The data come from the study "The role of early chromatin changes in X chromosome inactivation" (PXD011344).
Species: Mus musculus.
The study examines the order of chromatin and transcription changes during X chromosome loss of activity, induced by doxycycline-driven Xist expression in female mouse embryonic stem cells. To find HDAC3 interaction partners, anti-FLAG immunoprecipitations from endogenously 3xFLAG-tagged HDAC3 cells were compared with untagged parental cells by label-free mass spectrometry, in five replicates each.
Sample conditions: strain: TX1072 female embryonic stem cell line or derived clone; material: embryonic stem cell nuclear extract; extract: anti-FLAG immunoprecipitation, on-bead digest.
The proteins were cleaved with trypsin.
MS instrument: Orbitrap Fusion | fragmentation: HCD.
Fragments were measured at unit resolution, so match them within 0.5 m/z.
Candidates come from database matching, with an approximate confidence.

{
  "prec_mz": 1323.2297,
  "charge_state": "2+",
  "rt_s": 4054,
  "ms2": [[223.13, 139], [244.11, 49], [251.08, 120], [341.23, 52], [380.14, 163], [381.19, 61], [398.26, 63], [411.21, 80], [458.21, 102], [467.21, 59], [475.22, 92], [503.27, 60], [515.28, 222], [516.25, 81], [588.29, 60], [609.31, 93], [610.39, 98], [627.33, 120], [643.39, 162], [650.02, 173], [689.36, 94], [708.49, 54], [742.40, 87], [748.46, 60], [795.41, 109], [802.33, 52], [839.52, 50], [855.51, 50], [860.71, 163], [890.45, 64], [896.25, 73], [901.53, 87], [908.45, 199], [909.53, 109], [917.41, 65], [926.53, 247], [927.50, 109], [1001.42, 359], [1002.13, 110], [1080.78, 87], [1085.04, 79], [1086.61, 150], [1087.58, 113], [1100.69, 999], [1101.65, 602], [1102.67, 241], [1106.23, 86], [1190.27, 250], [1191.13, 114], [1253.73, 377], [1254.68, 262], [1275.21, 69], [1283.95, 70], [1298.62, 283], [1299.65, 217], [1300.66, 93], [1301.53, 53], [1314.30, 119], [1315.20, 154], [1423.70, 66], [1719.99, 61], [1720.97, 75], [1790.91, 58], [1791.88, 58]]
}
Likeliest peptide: GSITQGTPALPQAGIPTEALVKGPVSR (confidence 0.90)
Modifications: none
Elemental formula: C116H197N33O37
Calculated monoisotopic mass: 2644.4548 Da
Mass error: -3.8 ppm
Bonds covered: 8 of 26
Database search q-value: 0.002
Protein: Nuclear receptor corepressor 1 (Ncor1, Q60974)
Order not shown by the fragments: G1-T7, P8-L10, P11-A13, G14-I15, P16-A19, L20-V21, P24-R27
Explained peaks:
244.11	y2-H2O
341.23	b4-H2O
458.21	y4
515.28	y5
627.33	b7-H2O
643.39	y6
742.40	b8 or y7
795.41	b9-H2O
855.51	y8
860.71	y17 2+
908.45	b10-H2O
909.53	b10-H2O iso1
926.53	b10 or y9
1001.42	y20 2+
1253.73	y12
1254.68	y12 iso1
1314.30	prec-H2O 2+
1315.20	prec-NH3 2+
1423.70	y14
1790.91	b19
1791.88	b19 iso1